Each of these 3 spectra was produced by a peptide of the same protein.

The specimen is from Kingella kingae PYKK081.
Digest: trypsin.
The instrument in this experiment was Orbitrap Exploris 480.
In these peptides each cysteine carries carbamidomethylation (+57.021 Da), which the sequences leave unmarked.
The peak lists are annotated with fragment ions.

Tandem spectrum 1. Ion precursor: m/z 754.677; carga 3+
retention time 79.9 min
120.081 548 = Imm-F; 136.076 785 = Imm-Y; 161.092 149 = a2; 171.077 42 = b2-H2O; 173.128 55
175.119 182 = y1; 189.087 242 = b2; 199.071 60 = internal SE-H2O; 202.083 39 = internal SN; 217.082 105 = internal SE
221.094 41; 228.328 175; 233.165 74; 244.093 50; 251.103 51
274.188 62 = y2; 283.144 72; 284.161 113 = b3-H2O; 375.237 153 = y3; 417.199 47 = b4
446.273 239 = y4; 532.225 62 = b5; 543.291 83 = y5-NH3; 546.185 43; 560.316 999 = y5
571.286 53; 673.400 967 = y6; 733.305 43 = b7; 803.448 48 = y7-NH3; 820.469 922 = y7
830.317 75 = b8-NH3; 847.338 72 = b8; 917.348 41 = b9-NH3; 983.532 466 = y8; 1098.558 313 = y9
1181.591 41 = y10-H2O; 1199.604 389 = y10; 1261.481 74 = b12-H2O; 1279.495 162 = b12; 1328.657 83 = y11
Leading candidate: TSIDDSNNSETDYFINATVR (secure, 99%)

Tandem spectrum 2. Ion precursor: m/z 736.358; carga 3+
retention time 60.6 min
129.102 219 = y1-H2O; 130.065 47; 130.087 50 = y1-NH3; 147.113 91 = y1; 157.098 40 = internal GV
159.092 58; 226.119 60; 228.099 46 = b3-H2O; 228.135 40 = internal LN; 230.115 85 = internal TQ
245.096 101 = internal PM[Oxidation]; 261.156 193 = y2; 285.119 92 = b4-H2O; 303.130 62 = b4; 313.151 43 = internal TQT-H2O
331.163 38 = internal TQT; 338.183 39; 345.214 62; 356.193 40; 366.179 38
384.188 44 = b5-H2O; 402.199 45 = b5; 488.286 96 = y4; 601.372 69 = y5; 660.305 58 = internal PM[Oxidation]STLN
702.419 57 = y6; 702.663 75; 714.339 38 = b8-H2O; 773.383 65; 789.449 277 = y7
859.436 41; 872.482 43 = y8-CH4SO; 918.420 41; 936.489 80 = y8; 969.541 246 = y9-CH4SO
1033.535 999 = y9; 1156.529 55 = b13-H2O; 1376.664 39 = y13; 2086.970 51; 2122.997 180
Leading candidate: GSTGVTQTVDGGNPM[Oxidation]STLNINK (secure, 99%)

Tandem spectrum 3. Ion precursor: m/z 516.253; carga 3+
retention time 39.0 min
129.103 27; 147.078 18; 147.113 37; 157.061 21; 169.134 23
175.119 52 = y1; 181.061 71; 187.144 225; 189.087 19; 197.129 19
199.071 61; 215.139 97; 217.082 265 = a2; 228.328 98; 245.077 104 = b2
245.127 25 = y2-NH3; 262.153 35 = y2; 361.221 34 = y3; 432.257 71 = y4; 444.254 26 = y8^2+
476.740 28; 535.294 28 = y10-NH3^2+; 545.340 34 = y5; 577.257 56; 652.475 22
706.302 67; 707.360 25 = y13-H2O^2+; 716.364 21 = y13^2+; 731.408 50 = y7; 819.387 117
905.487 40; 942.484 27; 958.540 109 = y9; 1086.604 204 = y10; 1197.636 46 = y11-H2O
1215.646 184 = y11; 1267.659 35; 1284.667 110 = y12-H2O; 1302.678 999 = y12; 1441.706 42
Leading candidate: DESEQARGELAVSR (secure, 99%)

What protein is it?
Tfp pilus assembly protein PilW (NCTC10529_01295, A0AAX2J5G7).

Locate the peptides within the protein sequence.
GSTGVTQTVDGGNPMSTLNINK (144-165), DESEQARGELAVSR (219-232), TSIDDSNNSETDYFINATVR (323-342).

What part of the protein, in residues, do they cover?
The peptides include 56 of the 354 residues of the protein (16%).